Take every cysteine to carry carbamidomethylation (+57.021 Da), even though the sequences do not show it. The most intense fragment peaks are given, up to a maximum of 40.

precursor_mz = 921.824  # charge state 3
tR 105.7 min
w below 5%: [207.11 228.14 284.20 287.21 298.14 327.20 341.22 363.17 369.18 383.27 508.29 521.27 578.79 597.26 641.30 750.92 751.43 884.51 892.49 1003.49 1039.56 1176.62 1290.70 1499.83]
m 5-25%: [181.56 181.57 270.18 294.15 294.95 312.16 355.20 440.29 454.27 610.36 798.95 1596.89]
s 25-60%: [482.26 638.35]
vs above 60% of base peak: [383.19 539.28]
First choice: SFQYAETK(+42.01)GLPPLLHFVK(+42.01)DFVSR, unlikely, 35%; or another sequence or form, likely, 65%
Precursor neutral mass: 2762.450 Da
Fragment assignments: a2 at 207.11; b3 at 363.17; y4 at 508.29; b5 at 597.26; y13^2 at 798.95; y7 at 892.49; y8 at 1039.56; y9 at 1176.62; y12 at 1499.83; y13 at 1596.89

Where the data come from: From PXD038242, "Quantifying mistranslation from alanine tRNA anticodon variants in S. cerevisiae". The sample derives from Saccharomyces cerevisiae. Conditions of this sample: material: cells; medium: medium lacking leucine and uracil. The sample was digested using trypsin. The instrument in this experiment was Orbitrap Eclipse; ions were fragmented by HCD.